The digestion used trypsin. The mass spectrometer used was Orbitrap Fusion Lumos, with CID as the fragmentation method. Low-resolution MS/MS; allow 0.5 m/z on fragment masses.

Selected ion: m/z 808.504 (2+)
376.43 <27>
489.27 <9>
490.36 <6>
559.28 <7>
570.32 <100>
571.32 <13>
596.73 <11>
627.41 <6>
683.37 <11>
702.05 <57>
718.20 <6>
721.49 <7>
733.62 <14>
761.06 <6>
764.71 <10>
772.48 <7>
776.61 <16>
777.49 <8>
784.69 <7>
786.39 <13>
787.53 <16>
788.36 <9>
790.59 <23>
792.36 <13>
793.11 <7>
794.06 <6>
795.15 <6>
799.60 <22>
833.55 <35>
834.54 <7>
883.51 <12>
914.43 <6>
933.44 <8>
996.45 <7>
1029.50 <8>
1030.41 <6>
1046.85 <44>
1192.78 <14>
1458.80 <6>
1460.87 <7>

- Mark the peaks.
  376.43 y1 +K[TMT6plex], 570.32 y3 +PP, 683.37 y4 +L, 883.51 y6 +AE, 996.45 y7 +I, 1192.78 y9 +PV, 596.73 y9++, 702.05 y11++ +PL, 733.62 b7, 933.44 b9 +AE, 1046.85 b10 +L, 786.39 b8-H2O, 787.53 b8-NH3, 1029.50 b10-NH3, 799.60 precursor-H2O++, 571.32 y3 iso1, 788.36 b8-NH3 iso1, 1030.41 b10-NH3 iso1

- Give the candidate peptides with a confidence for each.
  NVPLPVIAELPPK[TMT6plex], 99%

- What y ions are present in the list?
  y1, y3, y4, y6, y7, y9 and y11.

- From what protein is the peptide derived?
  Immunoglobulin heavy constant mu (IGHM, P01871), residues 100 to 112 (not unique: other genes encoding it, 1).

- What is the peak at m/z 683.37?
  The signal at m/z 683.37 is annotated y4: the last 4 residues (LPPK), charge 1+.

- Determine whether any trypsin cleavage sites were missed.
  Zero missed sites.